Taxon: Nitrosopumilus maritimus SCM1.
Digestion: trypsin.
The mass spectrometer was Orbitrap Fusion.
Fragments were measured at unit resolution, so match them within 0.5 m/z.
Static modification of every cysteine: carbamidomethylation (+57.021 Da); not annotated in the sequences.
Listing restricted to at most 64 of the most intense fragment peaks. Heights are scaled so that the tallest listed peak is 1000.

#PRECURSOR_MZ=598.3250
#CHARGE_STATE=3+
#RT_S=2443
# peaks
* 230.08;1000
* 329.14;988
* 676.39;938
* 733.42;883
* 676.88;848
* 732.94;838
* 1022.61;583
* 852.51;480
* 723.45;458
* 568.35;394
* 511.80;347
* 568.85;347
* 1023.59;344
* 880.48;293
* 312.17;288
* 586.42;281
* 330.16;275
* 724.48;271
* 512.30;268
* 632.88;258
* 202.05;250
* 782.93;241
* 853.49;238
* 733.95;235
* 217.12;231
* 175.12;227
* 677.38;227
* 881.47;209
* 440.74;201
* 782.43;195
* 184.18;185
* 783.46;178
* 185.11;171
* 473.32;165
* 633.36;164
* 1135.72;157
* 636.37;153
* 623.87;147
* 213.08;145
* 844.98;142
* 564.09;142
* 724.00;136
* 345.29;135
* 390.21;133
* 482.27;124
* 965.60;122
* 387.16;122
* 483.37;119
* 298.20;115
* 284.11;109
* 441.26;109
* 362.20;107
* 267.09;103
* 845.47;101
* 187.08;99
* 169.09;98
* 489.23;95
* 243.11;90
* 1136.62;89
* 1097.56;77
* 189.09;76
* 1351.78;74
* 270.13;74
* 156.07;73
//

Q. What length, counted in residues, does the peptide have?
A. 16 residues in total.

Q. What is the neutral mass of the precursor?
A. 1791.953 Da = 3 × (m/z − 1.00728).

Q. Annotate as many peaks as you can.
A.
y1 175.12
y3 345.29
y4 473.32
y5 586.42
y6 723.45
y6++ 362.20
y7 852.51
y8 965.60
y9 1022.61
y9++ 511.80
y10 1135.72
y11++ 632.88
y12 1351.78
y12++ 676.39
y13++ 732.94
y13+++ 489.23
y14++ 782.93
b2 230.08
b3 329.14
y11-H2O++ 623.87
y13-H2O++ 724.00
b2-NH3 213.08
b3-NH3 312.17
b3-H2O++ 156.07
a2 202.05
y10++ or y5-H2O 568.35
y7 M+1 853.49
y9 M+1 1023.59
y10 M+1 1136.62

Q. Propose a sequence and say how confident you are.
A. NDVLSELGLEHLQAVR
Est. probability: 99%

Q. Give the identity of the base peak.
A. Assignment for m/z 230.08: b2, i.e. the first 2 residues (ND), charge 1+.

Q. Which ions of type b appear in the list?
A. b2 and b3.

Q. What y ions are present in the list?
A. y1, y3, y4, y5, y6, y7, y8, y9, y10, y11, y12, y13 and y14.

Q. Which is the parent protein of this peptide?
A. SUF system FeS assembly protein, NifU family (Nmar_0498, A9A1A8), residues 92 to 107.